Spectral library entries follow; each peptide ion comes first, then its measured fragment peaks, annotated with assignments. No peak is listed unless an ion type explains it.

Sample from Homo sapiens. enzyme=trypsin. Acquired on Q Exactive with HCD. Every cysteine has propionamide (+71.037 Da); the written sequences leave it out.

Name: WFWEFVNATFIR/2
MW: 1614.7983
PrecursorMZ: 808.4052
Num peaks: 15
120.081 999 F immonium
159.092 490 W immonium
175.119 281 y1
288.204 67 y2
306.160 334 a2
316.129 92 int. WE
334.155 166 b2
463.198 56 int. FWE
536.321 61 y4
607.354 65 y5
721.401 183 y6
820.469 194 y7
967.540 300 y8
1096.582 299 y9
1282.661 371 y10
Assignment confidence: 99%